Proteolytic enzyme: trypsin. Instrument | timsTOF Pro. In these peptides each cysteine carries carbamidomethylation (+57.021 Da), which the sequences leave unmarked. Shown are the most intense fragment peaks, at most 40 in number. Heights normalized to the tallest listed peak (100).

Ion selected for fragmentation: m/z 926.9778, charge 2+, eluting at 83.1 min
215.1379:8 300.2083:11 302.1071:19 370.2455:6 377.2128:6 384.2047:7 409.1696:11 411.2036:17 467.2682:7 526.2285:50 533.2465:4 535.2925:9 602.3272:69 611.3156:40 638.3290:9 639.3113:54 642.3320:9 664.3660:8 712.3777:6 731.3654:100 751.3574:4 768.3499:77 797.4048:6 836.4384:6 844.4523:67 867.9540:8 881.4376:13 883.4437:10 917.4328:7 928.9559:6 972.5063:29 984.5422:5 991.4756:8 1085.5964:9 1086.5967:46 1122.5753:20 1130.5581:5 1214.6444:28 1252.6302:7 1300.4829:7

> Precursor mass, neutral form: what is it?
Computed: 1851.941 Da. Method: (m/z − 1.00728) × 2.

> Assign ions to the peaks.
- 377.2128: y3 +TTR
- 602.3272: y5 +PQ
- 731.3654: y6 +E
- 844.4523: y7 +L
- 972.5063: y8 +Q
- 1085.5964: y9 +L
- 1214.6444: y10 +E
- 664.3660: y11^2 +I
- 411.2036: b3 +(-17.03)-QLW
- 526.2285: b4 +D
- 639.3113: b5 +I
- 768.3499: b6 +E
- 881.4376: b7 +L
- 1122.5753: b9 +QL
- 991.4756: b8-H2O
- 611.3156: a5

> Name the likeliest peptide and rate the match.
- (-17.03)-QLWDIELQLEPQTTR	confident, 99%

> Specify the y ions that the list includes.
y3, y5, y6, y7, y8, y9, y10 and y11.

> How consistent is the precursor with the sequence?
With a calculated m/z of 926.9756, the error comes to +2.4 ppm.

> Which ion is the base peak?
m/z 731.3654 is due to y6, that is, the last 6 residues (EPQTTR), charge 1+.

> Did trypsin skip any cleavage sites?
No missed cleavages.